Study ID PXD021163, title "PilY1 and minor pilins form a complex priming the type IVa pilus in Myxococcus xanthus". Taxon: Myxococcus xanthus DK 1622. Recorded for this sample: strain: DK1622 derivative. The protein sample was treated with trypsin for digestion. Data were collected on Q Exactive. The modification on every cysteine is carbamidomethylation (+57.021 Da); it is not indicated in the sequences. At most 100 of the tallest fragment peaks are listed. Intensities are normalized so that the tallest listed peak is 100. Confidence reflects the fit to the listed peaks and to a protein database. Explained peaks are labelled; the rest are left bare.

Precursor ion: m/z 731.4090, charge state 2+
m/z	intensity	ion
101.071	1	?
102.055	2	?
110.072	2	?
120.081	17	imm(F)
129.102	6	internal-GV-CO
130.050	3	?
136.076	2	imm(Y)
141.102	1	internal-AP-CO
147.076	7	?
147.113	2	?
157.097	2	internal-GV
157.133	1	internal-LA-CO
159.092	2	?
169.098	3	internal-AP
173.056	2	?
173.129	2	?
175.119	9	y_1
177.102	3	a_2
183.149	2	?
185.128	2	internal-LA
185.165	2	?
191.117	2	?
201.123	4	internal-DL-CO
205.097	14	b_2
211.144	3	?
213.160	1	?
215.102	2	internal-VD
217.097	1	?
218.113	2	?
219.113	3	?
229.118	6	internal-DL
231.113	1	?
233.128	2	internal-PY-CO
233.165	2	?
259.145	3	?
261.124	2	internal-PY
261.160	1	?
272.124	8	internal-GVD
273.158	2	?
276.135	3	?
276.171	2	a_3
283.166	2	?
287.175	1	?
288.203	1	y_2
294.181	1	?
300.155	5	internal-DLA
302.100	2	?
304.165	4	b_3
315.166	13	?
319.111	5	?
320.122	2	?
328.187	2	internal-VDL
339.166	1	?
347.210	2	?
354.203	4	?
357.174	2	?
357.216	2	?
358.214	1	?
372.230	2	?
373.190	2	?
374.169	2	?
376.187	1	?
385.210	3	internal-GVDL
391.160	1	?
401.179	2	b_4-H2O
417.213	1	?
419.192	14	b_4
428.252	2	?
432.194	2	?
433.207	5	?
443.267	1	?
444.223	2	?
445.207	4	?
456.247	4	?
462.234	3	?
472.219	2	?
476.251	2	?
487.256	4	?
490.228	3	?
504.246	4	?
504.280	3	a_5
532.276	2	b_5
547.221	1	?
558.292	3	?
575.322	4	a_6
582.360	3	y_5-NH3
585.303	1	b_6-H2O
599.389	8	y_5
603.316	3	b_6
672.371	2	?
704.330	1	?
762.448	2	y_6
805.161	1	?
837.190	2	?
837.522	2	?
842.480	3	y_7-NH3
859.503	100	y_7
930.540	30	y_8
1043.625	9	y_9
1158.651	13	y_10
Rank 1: FGVDLAPYPTLLR (prob. 99%)
Mods: none
Precursor mass error: +0.5 ppm
Explained intensity: 66%
Bonds covered: 9 of 12
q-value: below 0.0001
Organism: Myxococcus xanthus
Measured neutral mass: 1460.803 Da
Stretches of unproven order: F1-G2, P9-L11